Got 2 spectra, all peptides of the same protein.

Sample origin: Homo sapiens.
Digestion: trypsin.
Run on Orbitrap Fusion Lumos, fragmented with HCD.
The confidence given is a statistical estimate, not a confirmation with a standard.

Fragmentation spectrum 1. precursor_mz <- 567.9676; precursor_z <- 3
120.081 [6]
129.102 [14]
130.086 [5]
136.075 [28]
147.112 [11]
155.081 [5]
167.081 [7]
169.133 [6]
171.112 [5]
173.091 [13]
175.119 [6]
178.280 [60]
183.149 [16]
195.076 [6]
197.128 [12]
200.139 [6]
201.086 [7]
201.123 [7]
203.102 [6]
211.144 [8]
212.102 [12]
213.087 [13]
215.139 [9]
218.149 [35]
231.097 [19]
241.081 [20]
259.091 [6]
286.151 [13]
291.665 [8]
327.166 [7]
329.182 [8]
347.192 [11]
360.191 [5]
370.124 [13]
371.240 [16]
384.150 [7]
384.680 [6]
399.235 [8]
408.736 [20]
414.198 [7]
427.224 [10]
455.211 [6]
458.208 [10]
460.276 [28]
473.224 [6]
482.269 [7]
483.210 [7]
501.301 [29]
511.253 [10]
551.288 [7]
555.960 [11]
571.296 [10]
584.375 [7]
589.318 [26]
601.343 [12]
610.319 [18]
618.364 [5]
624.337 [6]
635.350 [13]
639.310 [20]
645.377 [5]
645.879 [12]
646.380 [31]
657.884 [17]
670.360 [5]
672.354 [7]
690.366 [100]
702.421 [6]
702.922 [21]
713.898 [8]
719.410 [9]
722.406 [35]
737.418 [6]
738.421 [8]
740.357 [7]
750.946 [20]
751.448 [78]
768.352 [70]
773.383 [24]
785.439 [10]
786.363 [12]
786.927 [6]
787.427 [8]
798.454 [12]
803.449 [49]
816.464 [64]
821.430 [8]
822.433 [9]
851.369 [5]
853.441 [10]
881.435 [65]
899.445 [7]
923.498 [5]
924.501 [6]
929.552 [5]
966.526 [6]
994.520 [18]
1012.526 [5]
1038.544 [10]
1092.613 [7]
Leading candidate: EEELREILTELEAK (confidence 99%)
Peak assignments:
  690.37 y6
  768.35 b6-H2O
  881.44 b7-H2O
  803.45 y7
  218.15 y2
  722.41 y12(2+)
  460.28 y4
  589.32 y5
  241.08 b2-H2O
  639.31 b5-H2O
  231.10 a2
  994.52 b8-H2O
  657.88 y11(2+)
  129.10 y1-H2O
  370.12 b3-H2O
  286.15 RE internal
  173.09 EA-CO internal
  601.34 y10(2+)
  786.36 b6
  197.13 LT-H2O internal
  347.19 y3
  147.11 y1
  785.44 y7-H2O
  215.14 LT internal
  787.43 y13(2+) isotope
  399.24 ELR internal
  713.90 y12-NH3(2+)
  329.18 y3-H2O
  483.21 b4-H2O
  201.12 y2-NH3
  899.45 b7
  672.35 y6-H2O
  201.09 EA internal
  786.93 y13(2+)
  473.22 TELE internal
  259.09 b2
  384.68 b6-H2O(2+)
  200.14 y2-H2O
  130.09 y1-NH3
  1012.53 b8

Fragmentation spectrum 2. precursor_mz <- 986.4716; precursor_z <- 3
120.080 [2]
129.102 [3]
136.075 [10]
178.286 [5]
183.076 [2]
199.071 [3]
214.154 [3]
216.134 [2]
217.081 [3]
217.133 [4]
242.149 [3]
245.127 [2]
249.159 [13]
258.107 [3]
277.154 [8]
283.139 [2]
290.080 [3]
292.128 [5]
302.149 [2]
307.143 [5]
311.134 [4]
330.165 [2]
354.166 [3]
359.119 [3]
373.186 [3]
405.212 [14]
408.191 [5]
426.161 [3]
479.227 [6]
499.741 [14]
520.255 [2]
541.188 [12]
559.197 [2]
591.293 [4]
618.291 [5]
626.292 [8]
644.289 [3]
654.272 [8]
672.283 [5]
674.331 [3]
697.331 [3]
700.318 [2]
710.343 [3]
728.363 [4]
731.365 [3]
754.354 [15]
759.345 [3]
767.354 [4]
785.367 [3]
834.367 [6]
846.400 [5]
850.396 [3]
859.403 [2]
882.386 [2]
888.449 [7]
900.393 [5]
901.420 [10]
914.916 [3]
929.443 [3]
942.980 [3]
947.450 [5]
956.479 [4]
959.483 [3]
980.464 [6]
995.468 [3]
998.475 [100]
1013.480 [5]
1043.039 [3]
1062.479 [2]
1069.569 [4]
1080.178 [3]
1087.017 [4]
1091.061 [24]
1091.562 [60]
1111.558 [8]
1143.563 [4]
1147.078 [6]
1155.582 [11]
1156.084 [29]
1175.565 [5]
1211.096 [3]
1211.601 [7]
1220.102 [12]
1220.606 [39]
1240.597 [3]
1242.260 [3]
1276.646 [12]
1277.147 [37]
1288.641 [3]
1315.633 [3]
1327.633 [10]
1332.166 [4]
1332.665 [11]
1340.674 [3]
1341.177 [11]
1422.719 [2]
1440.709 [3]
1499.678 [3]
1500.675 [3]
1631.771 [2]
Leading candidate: EAGADDILDISKC[+57.0215]ELSEIPFGAFATC[+57.0215]K (confidence 99%)
Peak assignments:
  998.48 y9
  754.35 y7
  499.74 y9(2+)
  541.19 b6-H2O
  1327.63 y12
  901.42 y8
  1111.56 y10
  654.27 b7-H2O
  626.29 y5
  479.23 y4
  980.46 b18(2+)
  1013.48 b10
  900.39 b9
  672.28 b7
  307.14 y2
  408.19 y3
  311.13 b4-H2O
  591.29 PFGAFA internal
  767.35 b8-H2O
  1087.02 y19(2+)
  1143.56 y20(2+)
  785.37 b8
  373.19 PFGA internal
  426.16 b5-H2O
  1500.68 b14-H2O isotope
  359.12 GADD internal
  129.10 y1-H2O
  1240.60 y11
  759.35 b14(2+)
  850.40 b16-H2O(2+)
  1440.71 y13
  258.11 b3
  914.92 b17-H2O(2+)
  929.44 y16(2+)
  644.29 a7
  697.33 y6
  995.47 b10-H2O
  1499.68 b14-H2O
  330.17 ELS internal
  183.08 b2-H2O
  882.39 b9-H2O
  859.40 b16(2+)
  120.08 imm F
  559.20 b6
  520.26 PFGAF internal
  1422.72 y13-H2O
  302.15 PFG internal

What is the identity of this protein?
E3 ubiquitin-protein ligase LRSAM1 (LRSAM1, Q6UWE0).

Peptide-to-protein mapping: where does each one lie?
EAGADDILDISKCELSEIPFGAFATCK (27-53), EEELREILTELEAK (526-539).

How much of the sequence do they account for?
Sequence coverage: 41/723 residues, 6%.